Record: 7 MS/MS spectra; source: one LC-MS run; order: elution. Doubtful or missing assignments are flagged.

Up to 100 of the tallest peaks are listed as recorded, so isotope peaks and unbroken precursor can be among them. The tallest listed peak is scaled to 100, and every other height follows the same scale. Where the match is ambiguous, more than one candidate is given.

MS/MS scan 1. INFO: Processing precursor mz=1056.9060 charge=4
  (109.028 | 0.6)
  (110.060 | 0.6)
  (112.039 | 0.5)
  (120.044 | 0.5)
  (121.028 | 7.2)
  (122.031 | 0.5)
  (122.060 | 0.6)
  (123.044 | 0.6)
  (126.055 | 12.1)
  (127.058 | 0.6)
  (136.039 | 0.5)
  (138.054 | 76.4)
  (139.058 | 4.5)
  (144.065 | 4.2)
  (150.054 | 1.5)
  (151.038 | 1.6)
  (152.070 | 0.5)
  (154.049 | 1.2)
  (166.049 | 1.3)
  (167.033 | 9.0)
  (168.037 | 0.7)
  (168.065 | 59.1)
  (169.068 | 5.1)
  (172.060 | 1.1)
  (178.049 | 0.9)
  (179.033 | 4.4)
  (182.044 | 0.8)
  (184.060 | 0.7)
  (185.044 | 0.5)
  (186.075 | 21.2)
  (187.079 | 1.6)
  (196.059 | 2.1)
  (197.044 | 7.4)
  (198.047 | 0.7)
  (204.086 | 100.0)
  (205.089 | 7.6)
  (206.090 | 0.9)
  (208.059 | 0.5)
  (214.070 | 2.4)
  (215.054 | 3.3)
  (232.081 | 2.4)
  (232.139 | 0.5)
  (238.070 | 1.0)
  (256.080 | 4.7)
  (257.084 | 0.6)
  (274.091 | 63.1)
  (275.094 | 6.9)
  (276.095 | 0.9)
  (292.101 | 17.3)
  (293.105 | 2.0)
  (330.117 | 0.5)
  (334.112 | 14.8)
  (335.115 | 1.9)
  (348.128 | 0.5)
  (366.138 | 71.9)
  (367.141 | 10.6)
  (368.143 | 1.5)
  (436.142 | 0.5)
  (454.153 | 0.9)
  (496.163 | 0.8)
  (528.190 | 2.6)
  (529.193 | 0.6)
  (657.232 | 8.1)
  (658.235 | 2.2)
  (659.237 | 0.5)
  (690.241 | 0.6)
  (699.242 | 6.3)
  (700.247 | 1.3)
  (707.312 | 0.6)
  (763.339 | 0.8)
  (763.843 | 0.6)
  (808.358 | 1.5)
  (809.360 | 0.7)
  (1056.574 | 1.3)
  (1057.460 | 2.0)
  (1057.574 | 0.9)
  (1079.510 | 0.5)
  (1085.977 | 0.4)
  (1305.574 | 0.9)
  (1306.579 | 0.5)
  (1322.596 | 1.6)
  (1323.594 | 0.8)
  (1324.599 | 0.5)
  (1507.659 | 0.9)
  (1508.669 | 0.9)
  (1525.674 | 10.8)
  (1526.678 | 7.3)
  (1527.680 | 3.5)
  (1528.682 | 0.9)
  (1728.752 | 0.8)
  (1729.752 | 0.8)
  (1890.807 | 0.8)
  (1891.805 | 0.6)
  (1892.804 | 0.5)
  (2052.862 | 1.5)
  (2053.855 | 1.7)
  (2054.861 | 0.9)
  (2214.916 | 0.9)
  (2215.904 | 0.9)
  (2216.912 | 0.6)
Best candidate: no peptide assigned

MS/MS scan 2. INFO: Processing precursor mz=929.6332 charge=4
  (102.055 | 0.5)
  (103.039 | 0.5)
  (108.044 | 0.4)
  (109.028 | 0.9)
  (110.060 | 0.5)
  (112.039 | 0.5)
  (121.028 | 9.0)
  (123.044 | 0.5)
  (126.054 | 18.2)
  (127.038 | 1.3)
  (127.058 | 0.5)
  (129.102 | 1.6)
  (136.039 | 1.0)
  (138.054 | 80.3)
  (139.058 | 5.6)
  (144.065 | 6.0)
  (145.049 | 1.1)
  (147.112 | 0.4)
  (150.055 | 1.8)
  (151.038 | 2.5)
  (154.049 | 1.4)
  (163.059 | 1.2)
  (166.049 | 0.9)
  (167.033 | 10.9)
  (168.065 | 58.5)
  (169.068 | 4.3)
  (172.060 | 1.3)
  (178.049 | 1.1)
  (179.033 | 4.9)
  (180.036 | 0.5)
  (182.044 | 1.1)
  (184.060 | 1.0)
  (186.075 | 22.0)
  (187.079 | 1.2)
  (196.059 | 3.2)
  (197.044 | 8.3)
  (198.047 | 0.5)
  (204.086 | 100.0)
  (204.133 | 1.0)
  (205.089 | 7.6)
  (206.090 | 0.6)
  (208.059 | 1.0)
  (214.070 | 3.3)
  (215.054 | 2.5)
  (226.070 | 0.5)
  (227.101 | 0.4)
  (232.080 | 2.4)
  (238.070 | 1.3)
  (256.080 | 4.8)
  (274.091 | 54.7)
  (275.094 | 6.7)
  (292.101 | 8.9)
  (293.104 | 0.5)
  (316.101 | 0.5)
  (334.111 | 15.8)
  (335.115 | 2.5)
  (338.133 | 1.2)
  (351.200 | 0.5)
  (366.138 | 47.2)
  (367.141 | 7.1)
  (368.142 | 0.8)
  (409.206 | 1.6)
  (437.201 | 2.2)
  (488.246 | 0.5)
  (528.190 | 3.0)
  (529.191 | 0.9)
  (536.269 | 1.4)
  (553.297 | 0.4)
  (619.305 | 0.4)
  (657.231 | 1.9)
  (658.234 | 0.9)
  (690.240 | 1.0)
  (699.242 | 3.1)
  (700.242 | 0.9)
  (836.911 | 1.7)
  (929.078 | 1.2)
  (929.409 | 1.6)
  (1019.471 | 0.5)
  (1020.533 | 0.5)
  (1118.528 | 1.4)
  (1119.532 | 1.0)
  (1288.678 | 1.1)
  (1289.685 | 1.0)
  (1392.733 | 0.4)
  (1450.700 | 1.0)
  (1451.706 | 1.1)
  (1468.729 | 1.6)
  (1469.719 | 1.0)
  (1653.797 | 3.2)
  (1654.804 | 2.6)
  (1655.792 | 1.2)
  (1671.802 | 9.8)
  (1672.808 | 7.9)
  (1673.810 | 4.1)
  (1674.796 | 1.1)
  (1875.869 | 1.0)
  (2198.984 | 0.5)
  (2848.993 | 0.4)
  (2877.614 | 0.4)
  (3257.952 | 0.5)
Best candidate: unidentified

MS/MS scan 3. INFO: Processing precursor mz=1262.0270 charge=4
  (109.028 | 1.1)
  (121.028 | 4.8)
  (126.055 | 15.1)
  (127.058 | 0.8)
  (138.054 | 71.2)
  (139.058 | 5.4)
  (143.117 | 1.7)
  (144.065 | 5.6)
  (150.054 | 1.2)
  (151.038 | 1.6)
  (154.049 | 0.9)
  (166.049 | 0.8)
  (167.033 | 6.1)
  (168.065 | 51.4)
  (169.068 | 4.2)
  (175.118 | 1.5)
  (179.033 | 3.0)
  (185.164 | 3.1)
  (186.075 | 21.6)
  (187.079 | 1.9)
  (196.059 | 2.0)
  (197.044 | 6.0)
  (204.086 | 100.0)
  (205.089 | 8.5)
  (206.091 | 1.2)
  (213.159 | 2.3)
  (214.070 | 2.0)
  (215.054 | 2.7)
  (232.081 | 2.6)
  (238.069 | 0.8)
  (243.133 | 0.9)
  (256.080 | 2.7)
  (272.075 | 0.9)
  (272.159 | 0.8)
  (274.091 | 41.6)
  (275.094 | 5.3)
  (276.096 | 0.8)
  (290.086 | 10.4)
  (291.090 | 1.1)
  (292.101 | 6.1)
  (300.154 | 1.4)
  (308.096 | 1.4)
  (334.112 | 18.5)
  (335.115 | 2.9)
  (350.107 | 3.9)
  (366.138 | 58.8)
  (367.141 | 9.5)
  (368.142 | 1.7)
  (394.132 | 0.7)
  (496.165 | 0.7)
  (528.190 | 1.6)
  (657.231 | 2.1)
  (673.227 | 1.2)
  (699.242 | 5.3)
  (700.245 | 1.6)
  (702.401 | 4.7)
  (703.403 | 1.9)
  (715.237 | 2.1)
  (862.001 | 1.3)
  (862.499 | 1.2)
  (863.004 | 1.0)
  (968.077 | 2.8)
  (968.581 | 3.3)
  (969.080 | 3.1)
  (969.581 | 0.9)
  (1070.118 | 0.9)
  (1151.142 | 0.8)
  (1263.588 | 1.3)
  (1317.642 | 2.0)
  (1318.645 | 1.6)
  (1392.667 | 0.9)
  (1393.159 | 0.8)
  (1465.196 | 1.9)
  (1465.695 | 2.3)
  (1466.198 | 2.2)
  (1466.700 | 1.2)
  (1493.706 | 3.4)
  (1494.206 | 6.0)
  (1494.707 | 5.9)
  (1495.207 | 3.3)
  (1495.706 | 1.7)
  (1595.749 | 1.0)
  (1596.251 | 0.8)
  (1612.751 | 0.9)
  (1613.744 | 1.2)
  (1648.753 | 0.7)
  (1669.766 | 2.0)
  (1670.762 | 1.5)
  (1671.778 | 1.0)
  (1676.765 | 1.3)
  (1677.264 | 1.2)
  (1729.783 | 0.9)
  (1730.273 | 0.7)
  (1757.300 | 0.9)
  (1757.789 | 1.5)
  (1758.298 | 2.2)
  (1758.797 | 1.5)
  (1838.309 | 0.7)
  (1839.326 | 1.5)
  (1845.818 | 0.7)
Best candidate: unassigned

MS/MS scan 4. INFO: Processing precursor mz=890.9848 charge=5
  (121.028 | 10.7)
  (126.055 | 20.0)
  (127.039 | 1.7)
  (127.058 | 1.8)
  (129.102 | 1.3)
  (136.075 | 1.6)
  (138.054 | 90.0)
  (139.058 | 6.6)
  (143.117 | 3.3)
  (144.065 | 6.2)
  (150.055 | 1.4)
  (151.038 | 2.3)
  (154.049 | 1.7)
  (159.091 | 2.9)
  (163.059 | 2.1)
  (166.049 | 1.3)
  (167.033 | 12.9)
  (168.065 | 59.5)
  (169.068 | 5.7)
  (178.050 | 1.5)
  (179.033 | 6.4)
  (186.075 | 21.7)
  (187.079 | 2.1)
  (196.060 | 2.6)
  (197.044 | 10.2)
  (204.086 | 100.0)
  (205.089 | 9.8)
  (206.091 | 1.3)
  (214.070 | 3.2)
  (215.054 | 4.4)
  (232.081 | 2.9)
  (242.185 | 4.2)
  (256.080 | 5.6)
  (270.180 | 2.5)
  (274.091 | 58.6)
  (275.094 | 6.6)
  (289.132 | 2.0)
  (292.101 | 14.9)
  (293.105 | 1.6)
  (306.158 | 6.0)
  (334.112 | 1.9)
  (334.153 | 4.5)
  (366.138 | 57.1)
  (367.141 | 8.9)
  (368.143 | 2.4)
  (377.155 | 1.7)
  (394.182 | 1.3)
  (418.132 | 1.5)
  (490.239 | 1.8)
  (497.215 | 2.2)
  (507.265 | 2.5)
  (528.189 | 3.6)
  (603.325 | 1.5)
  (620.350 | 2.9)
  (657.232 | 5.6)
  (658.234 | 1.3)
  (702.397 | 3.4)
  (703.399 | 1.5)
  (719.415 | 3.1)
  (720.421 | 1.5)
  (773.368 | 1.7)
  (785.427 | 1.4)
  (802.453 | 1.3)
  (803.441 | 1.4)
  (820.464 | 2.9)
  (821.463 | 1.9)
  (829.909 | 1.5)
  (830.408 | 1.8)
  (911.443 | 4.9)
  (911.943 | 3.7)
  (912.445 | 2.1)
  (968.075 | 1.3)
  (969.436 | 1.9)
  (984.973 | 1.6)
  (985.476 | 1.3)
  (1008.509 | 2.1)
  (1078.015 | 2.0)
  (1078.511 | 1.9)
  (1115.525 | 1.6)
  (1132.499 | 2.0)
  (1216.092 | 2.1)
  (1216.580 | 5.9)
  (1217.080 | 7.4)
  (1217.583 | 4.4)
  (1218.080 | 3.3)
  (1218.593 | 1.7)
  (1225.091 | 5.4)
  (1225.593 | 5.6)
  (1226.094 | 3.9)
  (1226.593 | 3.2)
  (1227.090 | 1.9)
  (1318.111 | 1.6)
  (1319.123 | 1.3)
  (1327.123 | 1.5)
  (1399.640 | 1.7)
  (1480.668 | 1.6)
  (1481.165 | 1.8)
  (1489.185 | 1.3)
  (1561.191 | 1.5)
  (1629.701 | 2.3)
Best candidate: no confident match

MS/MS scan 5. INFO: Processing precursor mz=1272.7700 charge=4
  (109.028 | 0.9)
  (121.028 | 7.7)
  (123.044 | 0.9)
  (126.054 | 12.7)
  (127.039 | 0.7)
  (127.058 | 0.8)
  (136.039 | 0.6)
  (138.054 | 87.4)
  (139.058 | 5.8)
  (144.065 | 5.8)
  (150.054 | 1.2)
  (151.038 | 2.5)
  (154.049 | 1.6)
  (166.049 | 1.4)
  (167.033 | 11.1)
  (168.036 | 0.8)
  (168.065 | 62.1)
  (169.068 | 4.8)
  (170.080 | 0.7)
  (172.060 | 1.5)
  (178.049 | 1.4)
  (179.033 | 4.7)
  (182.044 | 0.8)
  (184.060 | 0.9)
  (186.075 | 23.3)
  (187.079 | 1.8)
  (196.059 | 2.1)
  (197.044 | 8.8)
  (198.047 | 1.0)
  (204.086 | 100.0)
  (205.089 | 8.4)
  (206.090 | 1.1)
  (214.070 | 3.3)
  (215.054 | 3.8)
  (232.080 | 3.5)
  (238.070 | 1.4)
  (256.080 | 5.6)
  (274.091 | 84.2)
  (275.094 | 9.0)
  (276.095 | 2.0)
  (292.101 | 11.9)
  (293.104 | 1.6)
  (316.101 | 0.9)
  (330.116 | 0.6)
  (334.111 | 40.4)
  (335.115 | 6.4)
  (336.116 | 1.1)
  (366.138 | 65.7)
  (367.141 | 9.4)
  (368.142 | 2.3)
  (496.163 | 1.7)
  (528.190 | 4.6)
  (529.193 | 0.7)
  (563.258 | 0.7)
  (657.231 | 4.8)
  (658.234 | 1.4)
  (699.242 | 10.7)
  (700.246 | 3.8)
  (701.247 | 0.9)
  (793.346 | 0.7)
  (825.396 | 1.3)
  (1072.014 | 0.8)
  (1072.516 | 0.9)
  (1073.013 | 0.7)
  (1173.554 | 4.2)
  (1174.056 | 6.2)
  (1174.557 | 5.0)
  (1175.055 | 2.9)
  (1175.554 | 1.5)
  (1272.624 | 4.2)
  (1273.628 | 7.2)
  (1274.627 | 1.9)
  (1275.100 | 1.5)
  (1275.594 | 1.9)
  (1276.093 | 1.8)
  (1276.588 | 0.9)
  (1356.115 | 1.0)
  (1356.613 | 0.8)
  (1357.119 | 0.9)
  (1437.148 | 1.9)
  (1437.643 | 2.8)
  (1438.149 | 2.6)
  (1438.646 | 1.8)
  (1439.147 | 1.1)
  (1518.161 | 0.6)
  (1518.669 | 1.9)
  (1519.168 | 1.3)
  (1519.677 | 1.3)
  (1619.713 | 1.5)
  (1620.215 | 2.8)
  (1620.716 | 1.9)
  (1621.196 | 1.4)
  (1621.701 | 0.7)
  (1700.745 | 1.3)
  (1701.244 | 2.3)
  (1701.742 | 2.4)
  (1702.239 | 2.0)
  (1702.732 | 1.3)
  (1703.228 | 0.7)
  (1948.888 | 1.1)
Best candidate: no confident match

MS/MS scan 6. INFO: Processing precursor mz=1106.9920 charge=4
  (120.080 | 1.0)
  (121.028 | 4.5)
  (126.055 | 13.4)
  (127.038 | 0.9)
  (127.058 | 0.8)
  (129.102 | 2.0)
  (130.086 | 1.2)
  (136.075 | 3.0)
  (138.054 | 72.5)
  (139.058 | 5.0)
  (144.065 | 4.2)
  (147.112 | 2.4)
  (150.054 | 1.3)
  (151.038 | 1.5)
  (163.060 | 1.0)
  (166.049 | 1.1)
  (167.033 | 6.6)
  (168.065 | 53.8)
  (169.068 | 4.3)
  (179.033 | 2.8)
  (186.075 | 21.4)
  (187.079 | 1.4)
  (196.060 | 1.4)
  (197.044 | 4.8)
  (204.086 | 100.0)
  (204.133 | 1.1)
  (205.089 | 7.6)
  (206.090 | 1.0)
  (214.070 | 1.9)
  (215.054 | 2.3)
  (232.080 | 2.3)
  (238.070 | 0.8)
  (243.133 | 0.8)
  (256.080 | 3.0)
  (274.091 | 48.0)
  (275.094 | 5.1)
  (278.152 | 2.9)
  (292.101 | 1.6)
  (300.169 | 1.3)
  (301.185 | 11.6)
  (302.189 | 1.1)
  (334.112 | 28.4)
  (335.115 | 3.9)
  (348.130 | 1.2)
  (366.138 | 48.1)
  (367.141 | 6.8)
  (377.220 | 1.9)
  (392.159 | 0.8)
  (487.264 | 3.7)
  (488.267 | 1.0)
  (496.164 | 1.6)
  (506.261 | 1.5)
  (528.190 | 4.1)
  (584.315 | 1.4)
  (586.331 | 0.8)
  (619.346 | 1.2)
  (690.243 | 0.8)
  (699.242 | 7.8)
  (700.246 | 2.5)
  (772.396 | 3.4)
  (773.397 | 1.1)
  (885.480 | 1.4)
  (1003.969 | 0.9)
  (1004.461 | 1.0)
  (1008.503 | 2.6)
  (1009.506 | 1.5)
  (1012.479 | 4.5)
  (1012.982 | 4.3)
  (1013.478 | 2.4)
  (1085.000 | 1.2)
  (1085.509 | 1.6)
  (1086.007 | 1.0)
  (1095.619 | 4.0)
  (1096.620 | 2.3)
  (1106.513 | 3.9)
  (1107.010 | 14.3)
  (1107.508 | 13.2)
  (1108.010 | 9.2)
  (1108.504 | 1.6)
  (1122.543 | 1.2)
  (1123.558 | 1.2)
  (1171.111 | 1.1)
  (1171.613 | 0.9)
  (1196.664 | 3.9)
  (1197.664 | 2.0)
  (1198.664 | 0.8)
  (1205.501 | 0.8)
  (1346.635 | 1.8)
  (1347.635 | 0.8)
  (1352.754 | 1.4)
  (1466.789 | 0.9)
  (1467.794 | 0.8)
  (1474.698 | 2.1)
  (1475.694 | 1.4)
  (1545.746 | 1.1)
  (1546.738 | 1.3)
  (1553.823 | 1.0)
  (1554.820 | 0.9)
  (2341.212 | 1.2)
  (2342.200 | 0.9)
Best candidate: no reliable match

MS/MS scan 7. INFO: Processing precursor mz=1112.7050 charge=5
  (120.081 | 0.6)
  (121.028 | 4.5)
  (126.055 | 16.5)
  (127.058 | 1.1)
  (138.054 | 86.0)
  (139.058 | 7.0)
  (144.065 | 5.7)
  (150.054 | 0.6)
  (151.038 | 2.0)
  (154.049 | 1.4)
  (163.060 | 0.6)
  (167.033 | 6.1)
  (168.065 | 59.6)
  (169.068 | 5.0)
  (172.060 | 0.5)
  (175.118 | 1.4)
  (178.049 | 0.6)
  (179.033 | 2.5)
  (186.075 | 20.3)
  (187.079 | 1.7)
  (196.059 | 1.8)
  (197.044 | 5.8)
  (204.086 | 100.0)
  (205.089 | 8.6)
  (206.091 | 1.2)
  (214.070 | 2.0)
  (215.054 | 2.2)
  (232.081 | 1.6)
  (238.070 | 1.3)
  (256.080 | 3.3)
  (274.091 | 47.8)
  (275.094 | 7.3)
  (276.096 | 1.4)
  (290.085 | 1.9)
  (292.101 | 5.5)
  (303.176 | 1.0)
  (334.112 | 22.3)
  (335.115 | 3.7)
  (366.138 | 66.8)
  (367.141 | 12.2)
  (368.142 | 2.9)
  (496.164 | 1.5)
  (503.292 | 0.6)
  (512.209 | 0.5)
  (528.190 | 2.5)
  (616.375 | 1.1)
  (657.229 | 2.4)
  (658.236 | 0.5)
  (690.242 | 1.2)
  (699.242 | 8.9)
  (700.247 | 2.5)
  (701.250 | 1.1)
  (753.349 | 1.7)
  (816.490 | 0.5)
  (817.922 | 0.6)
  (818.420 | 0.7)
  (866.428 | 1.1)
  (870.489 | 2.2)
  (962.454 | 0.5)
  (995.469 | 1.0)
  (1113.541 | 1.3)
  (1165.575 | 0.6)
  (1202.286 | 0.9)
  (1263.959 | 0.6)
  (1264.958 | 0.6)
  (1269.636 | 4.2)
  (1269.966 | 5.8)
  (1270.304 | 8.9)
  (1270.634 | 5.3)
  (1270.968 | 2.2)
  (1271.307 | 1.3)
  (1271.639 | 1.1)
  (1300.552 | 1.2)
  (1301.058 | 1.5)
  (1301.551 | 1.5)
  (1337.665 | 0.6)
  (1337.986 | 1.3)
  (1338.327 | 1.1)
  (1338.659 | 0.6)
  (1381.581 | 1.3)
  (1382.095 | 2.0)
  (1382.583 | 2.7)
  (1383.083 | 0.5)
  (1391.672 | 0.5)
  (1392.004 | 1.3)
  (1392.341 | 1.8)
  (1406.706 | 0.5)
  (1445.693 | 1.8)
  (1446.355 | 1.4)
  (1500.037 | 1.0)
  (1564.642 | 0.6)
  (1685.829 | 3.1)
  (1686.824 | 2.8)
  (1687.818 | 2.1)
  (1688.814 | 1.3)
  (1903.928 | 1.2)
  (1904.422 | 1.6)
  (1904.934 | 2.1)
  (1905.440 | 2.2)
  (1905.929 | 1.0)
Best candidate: no confident match

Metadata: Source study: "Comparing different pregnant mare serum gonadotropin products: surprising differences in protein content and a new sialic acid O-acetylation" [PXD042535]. The biological source of the sample is Equus caballus. 50 µg of each product digested by modified FASP (3K MWCO filter, DTT reduction, iodoacetamide alkylation) with trypsin or GluC for 16 h, C18 ZipTip desalting; LC-MS/MS on Q Exactive. Sample details: material: pregnant mare serum gonadotropin product; product: company A. Enzyme: trypsin. The mass spectrometer was Q Exactive.